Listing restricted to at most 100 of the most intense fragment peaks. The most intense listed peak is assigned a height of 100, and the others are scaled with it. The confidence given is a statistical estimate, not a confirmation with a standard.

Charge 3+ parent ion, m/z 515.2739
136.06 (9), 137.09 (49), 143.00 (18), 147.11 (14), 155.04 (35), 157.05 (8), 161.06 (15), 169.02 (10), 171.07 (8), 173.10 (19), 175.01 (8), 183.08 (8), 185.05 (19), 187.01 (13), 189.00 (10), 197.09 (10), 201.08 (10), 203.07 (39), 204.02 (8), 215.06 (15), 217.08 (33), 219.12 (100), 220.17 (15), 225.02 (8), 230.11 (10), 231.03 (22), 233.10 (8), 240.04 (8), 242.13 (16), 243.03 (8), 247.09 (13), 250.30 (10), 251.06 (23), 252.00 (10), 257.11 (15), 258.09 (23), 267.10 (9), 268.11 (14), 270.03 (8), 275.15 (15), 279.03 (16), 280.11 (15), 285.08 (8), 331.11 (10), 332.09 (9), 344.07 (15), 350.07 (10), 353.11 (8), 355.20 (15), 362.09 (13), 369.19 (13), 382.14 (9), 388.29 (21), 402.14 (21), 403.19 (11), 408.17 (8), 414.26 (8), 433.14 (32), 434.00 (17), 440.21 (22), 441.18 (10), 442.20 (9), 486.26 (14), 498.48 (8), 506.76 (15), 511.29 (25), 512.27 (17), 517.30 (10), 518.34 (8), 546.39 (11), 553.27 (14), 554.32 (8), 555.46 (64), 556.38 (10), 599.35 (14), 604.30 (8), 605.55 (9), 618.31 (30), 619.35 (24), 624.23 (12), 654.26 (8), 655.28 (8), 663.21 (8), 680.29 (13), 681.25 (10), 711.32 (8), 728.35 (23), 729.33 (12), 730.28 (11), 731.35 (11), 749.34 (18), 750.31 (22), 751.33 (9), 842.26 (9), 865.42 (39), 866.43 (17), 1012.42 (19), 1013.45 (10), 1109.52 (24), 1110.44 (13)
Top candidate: FVSTPFHEIMSLK[+8.0142]
Assignment confidence: 0.99
Mods: a heavy SILAC label on K13
Theoretical neutral mass: 1542.7996 Da
Mass error: +0.2 ppm
Share of listed intensity explained: 34%
From protein: Mitotic checkpoint serine/threonine-protein kinase BUB1 beta (BUB1B, O60566)
Protein positions: 617-629
Precursor neutral mass: 1542.800 Da
Fragment annotation:
mz,ion
137.09,y1-H2O
155.04,y1
219.12,a2
247.09,b2
268.11,y2
355.20,y3
433.14,y7^2
486.26,y4
498.48,y8-NH3^2
506.76,y8^2
555.46,y9^2
599.35,y5
711.32,y6-NH3
728.35,y6
729.33,y6 13C
865.42,y7
866.43,y7 13C
1012.42,y8
1013.45,y8 13C
1109.52,y9
1110.44,y9 13C

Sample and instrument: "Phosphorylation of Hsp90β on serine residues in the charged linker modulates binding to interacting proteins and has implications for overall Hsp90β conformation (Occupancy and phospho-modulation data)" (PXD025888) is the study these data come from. The sample was obtained from Homo sapiens. Mass spectrometer: Orbitrap Fusion. The fragment scans are low resolution (about ±0.5 m/z).